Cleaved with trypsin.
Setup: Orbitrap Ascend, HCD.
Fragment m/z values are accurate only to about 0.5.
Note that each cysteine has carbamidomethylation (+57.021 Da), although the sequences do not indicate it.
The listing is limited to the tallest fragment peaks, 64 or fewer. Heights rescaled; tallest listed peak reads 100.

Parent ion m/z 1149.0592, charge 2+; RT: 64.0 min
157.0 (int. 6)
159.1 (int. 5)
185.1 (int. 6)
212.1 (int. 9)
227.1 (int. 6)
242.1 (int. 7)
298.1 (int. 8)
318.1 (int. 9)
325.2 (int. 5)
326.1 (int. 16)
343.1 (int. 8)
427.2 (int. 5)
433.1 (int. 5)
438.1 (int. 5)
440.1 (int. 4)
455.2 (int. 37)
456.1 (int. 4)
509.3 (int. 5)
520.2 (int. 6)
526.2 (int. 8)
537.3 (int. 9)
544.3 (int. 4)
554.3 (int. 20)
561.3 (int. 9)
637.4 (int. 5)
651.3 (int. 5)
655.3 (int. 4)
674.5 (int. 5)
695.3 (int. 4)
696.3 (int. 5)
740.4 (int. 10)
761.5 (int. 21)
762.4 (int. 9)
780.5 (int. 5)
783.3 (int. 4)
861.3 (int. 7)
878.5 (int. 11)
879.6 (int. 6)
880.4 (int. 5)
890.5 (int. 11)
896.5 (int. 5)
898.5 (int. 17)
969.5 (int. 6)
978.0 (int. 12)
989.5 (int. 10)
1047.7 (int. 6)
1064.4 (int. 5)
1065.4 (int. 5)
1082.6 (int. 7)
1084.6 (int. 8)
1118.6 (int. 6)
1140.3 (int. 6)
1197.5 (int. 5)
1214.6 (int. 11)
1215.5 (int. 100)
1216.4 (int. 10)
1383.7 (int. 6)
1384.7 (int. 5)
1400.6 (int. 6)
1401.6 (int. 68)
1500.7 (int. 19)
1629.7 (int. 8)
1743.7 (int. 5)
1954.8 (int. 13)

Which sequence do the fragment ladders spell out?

The neutral mass calculated from the precursor m/z 1149.0592 and charge 2+ is 2296.104 Da.

y series, read from the C-terminus, beginning at water plus a proton (19.018):
y2 318.1: +299.1 = a gap, perhaps L/I + W
y3 433.1: +115.0 = D
y4 561.3: +128.2 = K/Q
y5 674.5: +113.2 = L/I
y6 761.5: +87.0 = S
y7 890.5: +129.0 = E
y8 989.5: +99.0 = V
y9 1118.6: +129.1 = E
y10 1215.5: +96.9 = P
y11 1401.6: +186.1 = W
y12 1500.7: +99.1 = V
y13 1629.7: +129.0 = E
y14 1743.7: +114.0 = N
y16 1954.8: +211.1 = a gap, perhaps N + P
Gap from the last y ion to MH+: 342.3 = a gap, perhaps R + W

b series, N-terminal residue first, counted from a proton (1.007):
b2 185.1: +184.1 = a gap, perhaps A + L/I, or P + S
b3 242.1: +57.0 = G
b4 343.1: +101.0 = T
b5 440.1: +97.0 = P
b6 554.3: +114.2 = N
b? 896.5: +342.2 = a gap, perhaps R + W
b? 1082.6: +186.1 = W

Result: <gap 184.1>GTPNNEVWPEVESL(K/Q)D<gap 299.1>, incomplete where a mass is shown. L is written for L/I.

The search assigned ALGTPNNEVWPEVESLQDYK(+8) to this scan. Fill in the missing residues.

Gap 184.1 -> AL (184.121)
Gap 299.1 -> YK(+8) (299.172)
Its calculated mass is 2296.110 Da, and the precursor gives 2296.104.

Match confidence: firm, 99%
Peak annotations: y2 at 318.1 | y3 at 433.1 | y4 at 561.3 | y5 at 674.5 | y6 at 761.5 | y7 at 890.5 | y8 at 989.5 | y9 at 1118.6 | y10 at 1215.5 | y11 at 1401.6 | y12 at 1500.7 | y13 at 1629.7 | y14 at 1743.7 | y16 at 1954.8 | y16^2 at 978.0 | b2 at 185.1 | b3 at 242.1 | b4 at 343.1 | b5 at 440.1 | b6 at 554.3 | b9 at 896.5 | b10 at 1082.6 | y4-NH3 at 544.3 | y10-H2O at 1197.5 | y11-H2O at 1383.7 | b4-H2O at 325.2 | b4-NH3 at 326.1 | b6-NH3 at 537.3 | b7-NH3 at 651.3 | b8-NH3 at 780.5 | b9-H2O at 878.5 | b10-H2O at 1064.4 | b10-NH3 at 1065.4 | a2 at 157.0 | a6 at 526.2 | Imm-W at 159.1 | y6 iso1 at 762.4 | b9-H2O iso1 at 879.6 | y10 iso1 at 1216.4